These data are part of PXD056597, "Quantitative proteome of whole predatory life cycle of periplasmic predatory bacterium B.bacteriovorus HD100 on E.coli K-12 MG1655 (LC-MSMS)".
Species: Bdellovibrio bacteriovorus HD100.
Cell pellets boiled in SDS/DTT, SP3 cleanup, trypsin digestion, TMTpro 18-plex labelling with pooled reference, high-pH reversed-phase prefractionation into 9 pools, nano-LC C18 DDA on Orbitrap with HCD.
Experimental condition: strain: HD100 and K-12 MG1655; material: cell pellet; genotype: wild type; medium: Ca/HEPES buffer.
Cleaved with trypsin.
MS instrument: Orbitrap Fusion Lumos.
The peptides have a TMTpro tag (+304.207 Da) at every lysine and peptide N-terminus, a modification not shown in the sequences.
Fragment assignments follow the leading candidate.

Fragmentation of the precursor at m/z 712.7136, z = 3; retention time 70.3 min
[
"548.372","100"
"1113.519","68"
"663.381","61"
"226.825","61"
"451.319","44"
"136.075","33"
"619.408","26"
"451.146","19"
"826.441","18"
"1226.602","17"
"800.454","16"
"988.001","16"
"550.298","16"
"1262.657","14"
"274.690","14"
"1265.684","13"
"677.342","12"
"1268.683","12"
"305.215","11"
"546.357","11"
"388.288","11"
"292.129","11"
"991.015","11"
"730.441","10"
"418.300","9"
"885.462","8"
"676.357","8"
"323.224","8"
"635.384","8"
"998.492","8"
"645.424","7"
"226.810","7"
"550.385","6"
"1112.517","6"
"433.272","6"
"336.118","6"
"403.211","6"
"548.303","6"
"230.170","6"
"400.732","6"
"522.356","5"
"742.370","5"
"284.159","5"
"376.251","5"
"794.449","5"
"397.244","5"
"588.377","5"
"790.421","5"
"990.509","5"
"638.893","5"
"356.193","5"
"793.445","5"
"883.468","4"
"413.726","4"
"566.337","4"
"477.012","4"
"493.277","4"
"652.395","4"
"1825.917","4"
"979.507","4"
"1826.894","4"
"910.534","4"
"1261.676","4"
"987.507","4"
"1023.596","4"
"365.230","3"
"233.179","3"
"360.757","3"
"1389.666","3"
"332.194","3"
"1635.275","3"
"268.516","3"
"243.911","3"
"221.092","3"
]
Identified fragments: y1 451.319 | y2 548.372 | y2++ 274.690 | y3 619.408 | y5 910.534 | b2 493.277 | b3 550.298 | b4 663.381 | b5 826.441 | b6 883.468 | b7 998.492 | b8 1113.519 | b9 1226.602 | b10 1389.666 | y4-NH3 730.441 | a4 635.384 | internal-YG 221.092 | internal-YQ 292.129 | internal-YGD 336.118 | internal-YGDD 451.146 | imm(Y) 136.075 | cleaved tag 305.215
First choice: GMGIYGDDIYQAPK - 99%
Mods: only the fixed ones | Formula: C84[13C]14H152N18[15N]4O28S | Calculated mass: 2135.1218 Da | Error: -1.3 ppm | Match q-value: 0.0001 | Stretches of unproven order: G1-M2